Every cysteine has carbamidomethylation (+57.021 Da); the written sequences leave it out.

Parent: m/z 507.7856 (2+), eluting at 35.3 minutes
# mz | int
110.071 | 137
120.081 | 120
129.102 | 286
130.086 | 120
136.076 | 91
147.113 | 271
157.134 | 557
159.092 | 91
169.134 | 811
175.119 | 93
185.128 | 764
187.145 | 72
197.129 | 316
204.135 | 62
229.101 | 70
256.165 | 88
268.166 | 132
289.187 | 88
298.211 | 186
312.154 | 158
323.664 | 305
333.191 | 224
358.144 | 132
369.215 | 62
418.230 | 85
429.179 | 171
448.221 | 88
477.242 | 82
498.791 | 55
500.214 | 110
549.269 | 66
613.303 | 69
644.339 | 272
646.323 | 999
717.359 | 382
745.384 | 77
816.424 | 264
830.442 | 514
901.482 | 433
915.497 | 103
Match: IALAPMEAAK 0.99
Elemental formula: C45H79N11O13S; Calculated monoisotopic mass: 1013.5580 Da; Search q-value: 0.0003; Neutral mass: 1013.557 Da; Peptide ends: one end was not made by the enzyme; Residues whose order the peaks leave open: none
Annotation:
147.113  y1
289.187  y3
418.230  y4
549.269  y5
646.323  y6
323.664  y6++
717.359  y7
830.442  y8
901.482  y9
185.128  b2
298.211  b3
129.102  y1-H2O
130.086  y1-NH3
157.134  a2
229.101  internal-PM
256.165  internal-ALA
358.144  internal-PME
429.179  internal-APME
500.214  internal-PMEAA

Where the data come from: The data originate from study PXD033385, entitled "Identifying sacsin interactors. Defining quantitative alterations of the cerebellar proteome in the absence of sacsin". Species listed for the study: Homo sapiens and Mus musculus. Sample conditions: strain: C57BL/6; material: cerebellum; genotype: Sacs knockout; extract: whole tissue lysate (8 M urea); method: Orbitrap Exploris 480. Protease used: trypsin. Fragmented using HCD.